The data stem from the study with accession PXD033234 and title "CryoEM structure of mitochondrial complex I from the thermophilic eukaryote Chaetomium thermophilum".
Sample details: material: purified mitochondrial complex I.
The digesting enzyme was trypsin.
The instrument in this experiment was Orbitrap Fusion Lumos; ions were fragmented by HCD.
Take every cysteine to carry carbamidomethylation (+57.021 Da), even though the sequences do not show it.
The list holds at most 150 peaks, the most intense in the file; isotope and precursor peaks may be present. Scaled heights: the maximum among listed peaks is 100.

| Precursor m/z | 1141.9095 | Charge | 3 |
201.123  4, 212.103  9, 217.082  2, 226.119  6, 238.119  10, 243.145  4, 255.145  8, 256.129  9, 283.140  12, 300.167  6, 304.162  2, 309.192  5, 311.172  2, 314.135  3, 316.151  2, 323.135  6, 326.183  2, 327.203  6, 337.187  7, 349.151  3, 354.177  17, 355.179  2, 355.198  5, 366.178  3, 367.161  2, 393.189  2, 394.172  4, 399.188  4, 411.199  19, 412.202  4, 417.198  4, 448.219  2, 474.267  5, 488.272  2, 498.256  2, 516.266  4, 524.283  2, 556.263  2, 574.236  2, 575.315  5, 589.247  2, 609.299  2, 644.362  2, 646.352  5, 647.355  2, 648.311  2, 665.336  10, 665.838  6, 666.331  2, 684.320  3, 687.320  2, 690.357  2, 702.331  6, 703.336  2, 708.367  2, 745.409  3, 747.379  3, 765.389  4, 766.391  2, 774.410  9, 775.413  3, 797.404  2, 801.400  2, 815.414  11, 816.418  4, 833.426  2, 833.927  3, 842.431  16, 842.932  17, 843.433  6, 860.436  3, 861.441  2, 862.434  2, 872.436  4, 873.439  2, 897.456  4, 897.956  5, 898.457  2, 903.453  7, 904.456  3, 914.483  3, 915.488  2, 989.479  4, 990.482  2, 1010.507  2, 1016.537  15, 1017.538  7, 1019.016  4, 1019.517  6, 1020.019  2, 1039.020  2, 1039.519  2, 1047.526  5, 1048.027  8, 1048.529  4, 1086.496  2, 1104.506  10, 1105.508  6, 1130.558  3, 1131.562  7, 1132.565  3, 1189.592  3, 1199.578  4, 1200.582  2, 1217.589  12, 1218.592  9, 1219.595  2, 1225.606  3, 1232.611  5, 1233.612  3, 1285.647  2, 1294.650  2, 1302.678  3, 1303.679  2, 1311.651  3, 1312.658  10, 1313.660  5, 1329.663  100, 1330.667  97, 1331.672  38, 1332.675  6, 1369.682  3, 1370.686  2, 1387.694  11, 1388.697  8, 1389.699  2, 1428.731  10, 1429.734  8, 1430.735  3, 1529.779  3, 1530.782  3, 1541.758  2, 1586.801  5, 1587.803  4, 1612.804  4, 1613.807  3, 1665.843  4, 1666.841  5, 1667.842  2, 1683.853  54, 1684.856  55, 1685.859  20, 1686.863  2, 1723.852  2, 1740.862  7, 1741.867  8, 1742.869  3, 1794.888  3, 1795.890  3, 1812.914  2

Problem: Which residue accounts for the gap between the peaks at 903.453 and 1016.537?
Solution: The gap is 113.084, which matches leucine or isoleucine (L/I), residue mass 113.084.

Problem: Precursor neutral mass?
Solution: A neutral mass of 3422.707 Da follows from (m/z − 1.00728) × 3.

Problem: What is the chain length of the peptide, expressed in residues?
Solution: Length: 33 residues.

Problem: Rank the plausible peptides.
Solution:
1. SLSEVKTDEDLIGPGAQPGTVPTDLEQATGLER | 99%

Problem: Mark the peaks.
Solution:
* 201.123 = b2
* 212.103 = int(GPG)
* 217.082 = int(SE)
* 226.119 = int(QP)
* 238.119 = int(PGT-H2O)
* 256.129 = int(PGT)
* 283.140 = int(QPG)
* 304.162 = y2
* 314.135 = int(PTD)
* 316.151 = int(SEV)
* 354.177 = int(PGAQ)
* 355.179 = int(PGAQ) iso1
* 355.198 = int(PGTV)
* 399.188 = b4-H2O
* 417.198 = b4
* 474.267 = y4
* 488.272 = a5
* 498.256 = b5-H2O
* 516.266 = b5
* 556.263 = int(PTDLE)
* 575.315 = y5
* 609.299 = b11 2+
* 644.362 = b6
* 646.352 = y6
* 647.355 = y6 iso1
* 665.336 = y12 2+
* 665.838 = y12 2+ iso1
* 684.320 = int(PTDLEQ)
* 745.409 = b7
* 765.389 = y14 2+
* 774.410 = y7
* 775.413 = y7 iso1
* 833.426 = y16-H2O 2+
* 833.927 = y16-H2O 2+ iso1
* 842.431 = y16 2+
* 842.932 = y16 2+ iso1
* 843.433 = y16 2+ iso2
* 860.436 = b8
* 861.441 = b8 iso1
* 897.456 = y17-H2O 2+
* 897.956 = y17-H2O 2+ iso1
* 898.457 = y17-H2O 2+ iso2
* 903.453 = y8
* 904.456 = y8 iso1
* 989.479 = b9
* 990.482 = b9 iso1
* 1010.507 = y20-NH3 2+
* 1016.537 = y9
* 1017.538 = y9 iso1
* 1019.016 = y20 2+
* 1019.517 = y20 2+ iso1
* 1020.019 = y20 2+ iso2
* 1047.526 = y21 2+
* 1048.027 = b21 2+
* 1048.529 = b21 2+ iso1
* 1086.496 = b10-H2O
* 1104.506 = b10
* 1105.508 = b10 iso1
* 1131.562 = y10
* 1132.565 = y10 iso1
* 1189.592 = a11
* 1199.578 = b11-H2O
* 1200.582 = b11-H2O iso1
* 1217.589 = b11
* 1218.592 = b11 iso1
* 1219.595 = b11 iso2
* 1232.611 = y11
* 1233.612 = y11 iso1
* 1311.651 = y12-H2O
* 1312.658 = b12-H2O
* 1313.660 = b12-H2O iso1
* 1329.663 = y12
* 1330.667 = y12 iso1
* 1331.672 = y12 iso2
* 1332.675 = y12 iso3
* 1369.682 = b13-H2O
* 1370.686 = b13-H2O iso1
* 1387.694 = b13
* 1388.697 = b13 iso1
* 1389.699 = b13 iso2
* 1428.731 = y13
* 1429.734 = y13 iso1
* 1430.735 = y13 iso2
* 1529.779 = y14
* 1530.782 = y14 iso1
* 1541.758 = b15
* 1586.801 = y15
* 1587.803 = y15 iso1
* 1612.804 = b16
* 1613.807 = b16 iso1
* 1665.843 = y16-H2O
* 1666.841 = y16-NH3
* 1667.842 = y16-NH3 iso1
* 1683.853 = y16
* 1684.856 = y16 iso1
* 1685.859 = y16 iso2
* 1686.863 = y16 iso3
* 1723.852 = b17-NH3
* 1740.862 = b17
* 1741.867 = b17 iso1
* 1742.869 = b17 iso2
* 1794.888 = y17-NH3
* 1795.890 = y17-NH3 iso1

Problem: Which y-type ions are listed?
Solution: y2, y4, y5, y6, y7, y8, y9, y10, y11, y12, y13, y14, y15, y16, y20 and y21.

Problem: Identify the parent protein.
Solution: Cytochrome c oxidase subunit 4, mitochondrial (CTHT_0072400, G0SFW7, Chaetomium thermophilum), residues 41 to 73.

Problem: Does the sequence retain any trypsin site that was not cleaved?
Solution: 1 (after K6).

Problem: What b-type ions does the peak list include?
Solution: b2, b4, b5, b6, b7, b8, b9, b10, b11, b13, b15, b16, b17 and b21.